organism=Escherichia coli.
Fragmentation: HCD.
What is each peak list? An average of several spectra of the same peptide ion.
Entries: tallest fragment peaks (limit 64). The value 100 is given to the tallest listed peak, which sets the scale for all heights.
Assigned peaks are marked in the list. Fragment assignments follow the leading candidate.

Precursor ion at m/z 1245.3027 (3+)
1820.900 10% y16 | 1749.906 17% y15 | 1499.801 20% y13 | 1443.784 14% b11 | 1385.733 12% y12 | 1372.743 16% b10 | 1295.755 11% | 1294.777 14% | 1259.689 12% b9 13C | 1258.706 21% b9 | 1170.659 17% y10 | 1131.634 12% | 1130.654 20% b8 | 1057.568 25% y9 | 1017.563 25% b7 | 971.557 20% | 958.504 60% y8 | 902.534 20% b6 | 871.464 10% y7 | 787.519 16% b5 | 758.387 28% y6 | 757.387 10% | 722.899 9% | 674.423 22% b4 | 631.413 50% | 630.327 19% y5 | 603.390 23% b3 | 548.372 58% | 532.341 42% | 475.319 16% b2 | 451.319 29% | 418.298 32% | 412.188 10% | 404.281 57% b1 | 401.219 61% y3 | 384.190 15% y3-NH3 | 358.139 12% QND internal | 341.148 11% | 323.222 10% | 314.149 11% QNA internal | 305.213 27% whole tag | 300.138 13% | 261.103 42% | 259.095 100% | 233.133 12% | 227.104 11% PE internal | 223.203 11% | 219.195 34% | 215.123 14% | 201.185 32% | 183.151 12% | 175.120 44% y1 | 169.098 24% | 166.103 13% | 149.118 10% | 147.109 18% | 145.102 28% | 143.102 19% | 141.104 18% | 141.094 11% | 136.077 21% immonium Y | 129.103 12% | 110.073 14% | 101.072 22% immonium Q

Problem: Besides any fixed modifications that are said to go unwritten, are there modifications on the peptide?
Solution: Yes (an iTRAQ 8-plex tag on the N-terminus).

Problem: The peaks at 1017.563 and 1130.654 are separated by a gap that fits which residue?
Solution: The spacing comes out at 113.091. That corresponds to leucine or isoleucine (L/I), residue mass 113.084.

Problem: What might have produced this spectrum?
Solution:
* (itraq8)-VAQALDDLQNAQNDLASYNSQLVSLQTQPER 99%

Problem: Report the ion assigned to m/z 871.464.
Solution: m/z 871.464 represents y7, namely the last 7 residues (LQTQPER), charge 1+.

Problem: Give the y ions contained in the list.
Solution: y1, y3, y5, y6, y7, y8, y9, y10, y12, y13, y15 and y16.